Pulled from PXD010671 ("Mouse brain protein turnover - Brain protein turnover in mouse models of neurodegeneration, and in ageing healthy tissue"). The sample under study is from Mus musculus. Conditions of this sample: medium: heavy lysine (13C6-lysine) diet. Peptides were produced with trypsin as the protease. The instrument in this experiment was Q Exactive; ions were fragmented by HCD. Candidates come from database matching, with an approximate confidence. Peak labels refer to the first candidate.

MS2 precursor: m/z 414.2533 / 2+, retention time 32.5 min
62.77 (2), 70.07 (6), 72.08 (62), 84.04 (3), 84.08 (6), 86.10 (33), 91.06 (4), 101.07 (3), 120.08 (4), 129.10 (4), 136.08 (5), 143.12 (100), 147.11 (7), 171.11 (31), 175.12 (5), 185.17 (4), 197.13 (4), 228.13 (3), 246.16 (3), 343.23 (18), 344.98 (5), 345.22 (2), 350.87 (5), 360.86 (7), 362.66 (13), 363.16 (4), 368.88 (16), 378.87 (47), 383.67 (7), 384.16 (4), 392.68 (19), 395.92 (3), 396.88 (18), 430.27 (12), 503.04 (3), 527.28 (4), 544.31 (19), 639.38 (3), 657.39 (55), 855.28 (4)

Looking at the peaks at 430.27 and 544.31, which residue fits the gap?
The step is 114.04; asparagine (N) has residue mass 114.04 and matches it.

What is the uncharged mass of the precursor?
826.492 Da, which is the difference m/z − 1.00728 multiplied by 2.

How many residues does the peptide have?
8 residues.

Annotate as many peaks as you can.
imm P = 70.07, imm V = 72.08, imm K-NH3 = 84.08, imm L/I = 86.10, y1-H2O+ = 129.10, a2+ = 143.12, y1+ = 147.11, b2+ = 171.11, internal PV = 197.13, internal LN = 228.13, y3+ = 343.23, y4+ = 430.27, y5-NH3+ = 527.28, y5+ = 544.31, y6-H2O+ = 639.38, y6+ = 657.39

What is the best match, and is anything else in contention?
AVLNSPVK
How sure: 0.99
Also possible: -

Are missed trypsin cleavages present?
Zero.

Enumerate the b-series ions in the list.
b2.

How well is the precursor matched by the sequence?
The m/z calculates to 414.2529, so the error is +1.0 ppm.